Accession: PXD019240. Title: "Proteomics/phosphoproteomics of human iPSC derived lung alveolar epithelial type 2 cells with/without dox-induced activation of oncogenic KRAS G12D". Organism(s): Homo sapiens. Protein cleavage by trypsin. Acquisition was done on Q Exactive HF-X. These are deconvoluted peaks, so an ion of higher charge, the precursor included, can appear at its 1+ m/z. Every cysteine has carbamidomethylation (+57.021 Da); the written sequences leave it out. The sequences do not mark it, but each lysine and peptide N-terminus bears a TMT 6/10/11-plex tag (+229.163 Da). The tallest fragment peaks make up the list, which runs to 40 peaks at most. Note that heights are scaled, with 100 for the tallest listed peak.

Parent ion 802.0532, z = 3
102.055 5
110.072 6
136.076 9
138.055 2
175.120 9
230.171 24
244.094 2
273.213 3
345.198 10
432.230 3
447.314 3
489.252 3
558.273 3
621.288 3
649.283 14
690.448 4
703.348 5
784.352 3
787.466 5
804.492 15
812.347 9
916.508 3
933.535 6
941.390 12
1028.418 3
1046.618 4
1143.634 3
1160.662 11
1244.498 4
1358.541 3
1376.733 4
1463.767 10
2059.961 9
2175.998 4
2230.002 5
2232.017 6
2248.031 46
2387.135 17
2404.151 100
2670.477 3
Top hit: DSGCYESSENLENGKTR
Estimated confidence: 99%
Modifications: only the fixed ones
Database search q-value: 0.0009
From protein: SAM and SH3 domain-containing protein 1 (SASH1, O94885)
Location: 724-740
Protein's organism: Homo sapiens
Interpreted peaks:
y1	175.120
y4	690.448
y5	804.492
y6	933.535
y7	1046.618
y8	1160.662
y10	1376.733
y11	1463.767
y16	2059.961
b1	345.198
b2	432.230
b3	489.252
b4	649.283
b5	812.347
b6	941.390
b7	1028.418
b9	1244.498
b10	1358.541
y5-NH3	787.466
y6-NH3	916.508
y8-NH3	1143.634
a4	621.288
a5	784.352
parent	2404.151
EN internal	244.094
imm E	102.055
imm Y	136.076
intact tag	230.171